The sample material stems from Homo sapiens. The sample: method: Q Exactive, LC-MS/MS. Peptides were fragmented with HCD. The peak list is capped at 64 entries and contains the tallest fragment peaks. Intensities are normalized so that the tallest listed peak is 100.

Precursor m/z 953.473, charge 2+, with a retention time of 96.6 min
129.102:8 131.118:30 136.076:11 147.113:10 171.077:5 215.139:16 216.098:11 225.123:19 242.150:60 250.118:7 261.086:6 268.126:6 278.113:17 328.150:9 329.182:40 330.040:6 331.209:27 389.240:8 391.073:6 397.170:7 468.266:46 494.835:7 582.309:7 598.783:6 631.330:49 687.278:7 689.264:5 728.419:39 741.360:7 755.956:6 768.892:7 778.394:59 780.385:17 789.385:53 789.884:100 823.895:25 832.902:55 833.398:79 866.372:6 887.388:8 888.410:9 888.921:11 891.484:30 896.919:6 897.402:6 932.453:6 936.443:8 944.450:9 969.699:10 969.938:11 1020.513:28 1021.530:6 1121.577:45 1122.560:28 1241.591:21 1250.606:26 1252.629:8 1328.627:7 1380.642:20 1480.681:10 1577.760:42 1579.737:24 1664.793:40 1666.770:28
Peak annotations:
| m/z | ion |
|---|---|
| 136.076 | imm(Y) |
| 216.098 | internal QS |
| 225.123 | b2-NH3 |
| 242.150 | b2 |
| 328.150 | internal PTE |
| 329.182 | b3 |
| 331.209 | y3 |
| 468.266 | y4 |
| 631.330 | y5 |
| 687.278 | internal PTEETE |
| 778.394 | y6 |
| 780.385 | y13-H2O^2+ |
| 789.385 | y13^2+ |
| 789.884 | y13^2+ M+1 |
| 823.895 | y14-H2O^2+ |
| 832.902 | y14^2+ |
| 833.398 | y14^2+ M+1 |
| 888.410 | y15-NH3^2+ |
| 891.484 | y7 |
| 896.919 | y15^2+ |
| 944.450 | parent-H2O^2+ |
| 1020.513 | y8 |
| 1121.577 | y9 |
| 1250.606 | y10 |
| 1480.681 | y12 |
| 1577.760 | y13 |
| 1664.793 | y14 |
Candidates, best first: {"IQSPTEETEIFYHRGV": "99%"}
PTMs: none | Bond coverage: 12 of 15 | Organism: Homo sapiens | Order taken from the database: T5-E6, R14-V16